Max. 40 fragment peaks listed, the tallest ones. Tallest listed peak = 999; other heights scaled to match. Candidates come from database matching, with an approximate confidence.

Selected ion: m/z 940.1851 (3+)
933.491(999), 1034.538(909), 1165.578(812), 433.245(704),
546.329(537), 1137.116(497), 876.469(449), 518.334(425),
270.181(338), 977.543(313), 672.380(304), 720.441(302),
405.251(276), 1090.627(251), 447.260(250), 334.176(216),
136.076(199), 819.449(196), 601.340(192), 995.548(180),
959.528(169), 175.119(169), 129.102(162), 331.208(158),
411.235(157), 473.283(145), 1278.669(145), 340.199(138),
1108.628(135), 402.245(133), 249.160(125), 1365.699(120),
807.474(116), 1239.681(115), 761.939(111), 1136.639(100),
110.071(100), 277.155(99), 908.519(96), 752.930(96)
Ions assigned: y1 +R (175.12), y3 +GV (331.21), y4 +A (402.25), y5 +A (473.28), y6 +Q (601.34), y7 +A (672.38), y8 +F (819.45), y9 +G (876.47), y10 +G (933.49), y11 +T (1034.54), y12 +M (1165.58), y13 +I (1278.67), y14 +S (1365.70), y24++ (1137.12), b3 +VGI (270.18), b4 +Y (433.25), b5 +I (546.33), b16-H2O++ (761.94), a2 (129.10), a4 (405.25), a5 (518.33), int IY-CO (249.16), int IY (277.16), int GIY (334.18), int PGGK (340.20), int PGGKA (411.24), int GIYI (447.26), Imm-Y (136.08)
Putative peptide: VGIYIPGGKAPLVSTSIMTGGFAQAAGVR
P(correct): 99%
Molecular formula: C127H208N34O36S
Precursor error: +4.4 ppm
Bond coverage: 16 of 28
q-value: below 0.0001
Protein: Histidinol dehydrogenase (Amuc_1714, B2UMH6)
Position in protein: 125-153
Measured neutral mass: 2817.533 Da

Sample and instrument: The biological material was derived from Akkermansia muciniphila ATCC BAA-835. Conditions of this sample: strain: MucT (ATCC BAA-835); material: cells; medium: basal medium; treatment: vehicle control; time: 21 h. Protease for the digest: trypsin. Fragmentation by HCD; spectra measured on Orbitrap Exploris 480.